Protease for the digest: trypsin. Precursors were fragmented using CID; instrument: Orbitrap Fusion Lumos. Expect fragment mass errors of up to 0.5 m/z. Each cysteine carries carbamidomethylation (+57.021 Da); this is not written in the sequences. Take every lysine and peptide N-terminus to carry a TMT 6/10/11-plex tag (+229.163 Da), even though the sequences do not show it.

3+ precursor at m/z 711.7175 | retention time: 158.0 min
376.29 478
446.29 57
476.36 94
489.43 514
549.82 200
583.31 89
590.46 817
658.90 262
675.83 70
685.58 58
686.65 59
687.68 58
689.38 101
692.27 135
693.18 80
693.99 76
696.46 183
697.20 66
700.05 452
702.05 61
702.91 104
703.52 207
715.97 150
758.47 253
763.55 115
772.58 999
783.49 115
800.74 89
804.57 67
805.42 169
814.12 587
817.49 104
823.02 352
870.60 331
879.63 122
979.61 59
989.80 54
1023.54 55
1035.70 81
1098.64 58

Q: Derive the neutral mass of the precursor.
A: Evaluating 3 × (m/z − 1.00728) gives 2132.131 Da.

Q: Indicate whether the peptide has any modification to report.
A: Yes, record dioxidation on W8.

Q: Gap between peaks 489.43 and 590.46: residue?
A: Peak-to-peak difference 101.03; matches threonine (T), residue mass 101.05.

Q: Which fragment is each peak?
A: 376.29 (y1); 446.29 (b2); 476.36 (b6-H2O++); 489.43 (y2); 549.82 (b7++); 583.31 (b3); 590.46 (y3); 658.90 (b8++); 675.83 (y8++); 685.58 (y4-H2O); 686.65 (y4-NH3); 696.46 (b4); 703.52 (y4); 715.97 (b9++); 763.55 (b10-H2O++); 772.58 (b10++); 783.49 (b5); 814.12 (b11-H2O++); 817.49 (y5); 823.02 (b11++); 870.60 (b12-H2O++); 879.63 (b12++); 1035.70 (y6); 1098.64 (b7)

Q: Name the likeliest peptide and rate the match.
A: TDHLSWEW[Dioxidation]NLTIK
Certainty: high

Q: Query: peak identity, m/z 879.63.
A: The peak at m/z 879.63 is the ion b12++, which here means the first 12 residues (TDHLSWEWNLTI), charge 2+.

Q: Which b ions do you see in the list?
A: b2, b3, b4, b5, b7, b8, b9, b10, b11 and b12.

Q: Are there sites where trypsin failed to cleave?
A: The peptide contains none.

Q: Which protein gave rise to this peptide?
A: Rho GDP-dissociation inhibitor 1 (ARHGDIA, P52565), residues 187 to 199.